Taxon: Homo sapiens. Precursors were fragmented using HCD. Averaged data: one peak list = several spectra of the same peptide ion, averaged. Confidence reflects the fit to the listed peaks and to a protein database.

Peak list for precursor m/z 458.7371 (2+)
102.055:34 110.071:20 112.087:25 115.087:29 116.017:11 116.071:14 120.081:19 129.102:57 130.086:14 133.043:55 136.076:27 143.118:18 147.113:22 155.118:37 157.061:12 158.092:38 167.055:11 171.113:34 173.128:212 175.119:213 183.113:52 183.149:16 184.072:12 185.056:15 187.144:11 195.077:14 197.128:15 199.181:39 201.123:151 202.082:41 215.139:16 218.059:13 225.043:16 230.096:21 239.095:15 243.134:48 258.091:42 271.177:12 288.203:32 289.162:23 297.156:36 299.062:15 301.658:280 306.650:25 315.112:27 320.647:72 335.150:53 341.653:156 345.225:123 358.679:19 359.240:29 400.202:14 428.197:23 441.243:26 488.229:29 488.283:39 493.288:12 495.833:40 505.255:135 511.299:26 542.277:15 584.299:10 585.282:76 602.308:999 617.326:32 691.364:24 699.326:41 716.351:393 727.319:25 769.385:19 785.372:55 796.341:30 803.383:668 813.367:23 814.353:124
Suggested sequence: ISNPC(cam)GLR (confident, 99%)
Chemical formula: C37H65N13O12S | Share of listed intensity explained: 74% | Source protein: Keratin, type I cuticular Ha3-I (KRT33A, O76009) | Order not fixed by the main ion series: none
Interpreted peaks:
y1 +R: 175.119
y2 +L: 288.203
y3 +G: 345.225
y4 +C(cam): 505.255
y5 +P: 602.308
y5++: 301.658
y6 +N: 716.351
y6++: 358.679
y7 +S: 803.383
b2 +IS: 201.123
y1-NH3: 158.092
y2-NH3: 271.177
y4-NH3: 488.229
y5-NH3: 585.282
y6-NH3: 699.326
y7-H2O: 785.372
b2-H2O: 183.113
b3-H2O: 297.156
a2: 173.128
GL-CO internal: 143.118
GL internal: 171.113
SN-H2O internal: 184.072
SN internal: 202.082
C(cam)G internal: 218.059
PC(cam)-CO internal: 230.096
PC(cam) internal: 258.091
PC(cam)G internal: 315.112
PC(cam)GL internal: 428.197
imm(R-NH3): 112.087
imm(C(cam)): 133.043